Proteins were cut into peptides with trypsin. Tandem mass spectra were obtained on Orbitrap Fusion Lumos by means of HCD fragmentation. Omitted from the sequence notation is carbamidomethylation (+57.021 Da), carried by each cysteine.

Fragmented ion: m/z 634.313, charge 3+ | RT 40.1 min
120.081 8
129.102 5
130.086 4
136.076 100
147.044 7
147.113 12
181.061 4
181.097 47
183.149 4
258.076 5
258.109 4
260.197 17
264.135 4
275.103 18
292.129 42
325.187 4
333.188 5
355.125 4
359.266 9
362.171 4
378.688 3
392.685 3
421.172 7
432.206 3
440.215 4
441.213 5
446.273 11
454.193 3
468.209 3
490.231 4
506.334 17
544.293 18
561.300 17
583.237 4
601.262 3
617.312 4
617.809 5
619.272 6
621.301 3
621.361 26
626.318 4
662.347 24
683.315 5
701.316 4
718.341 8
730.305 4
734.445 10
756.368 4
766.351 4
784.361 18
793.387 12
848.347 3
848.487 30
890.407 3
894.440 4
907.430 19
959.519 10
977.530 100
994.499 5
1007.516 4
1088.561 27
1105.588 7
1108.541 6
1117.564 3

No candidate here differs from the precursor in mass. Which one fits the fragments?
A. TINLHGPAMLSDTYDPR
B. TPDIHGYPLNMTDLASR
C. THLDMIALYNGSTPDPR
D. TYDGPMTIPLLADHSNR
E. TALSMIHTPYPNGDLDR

Answer B: TPDIHGYPLNMTDLASR. Matching the b and y ions to the spectrum gives 1 for A, 13 for B, 0 for C, 0 for D and 0 for E.

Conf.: very strong
Fragment ions:
136.076	Y immonium
181.097	b2-H2O
325.187	internal PLN
333.188	y3
392.685	b7^2
432.206	b8-H2O^2
441.213	b8^2
446.273	y4
561.300	y5
621.301	b6
662.347	y6
683.315	internal PDIHGY
756.368	a7
766.351	b7-H2O
784.361	b7
793.387	y7
890.407	y8-NH3
907.430	y8
994.499	b9
1108.541	b10
1117.564	y10
Likely co-fragmented peptide: YQENIDFVLK (2+, m/z 634.83): y1 147.113, y2 260.197, b2 292.129, y3 359.266, b3 421.172, y4 506.334, y5 621.361, y6 734.445, y7 848.487, y8 977.530, y9 1105.588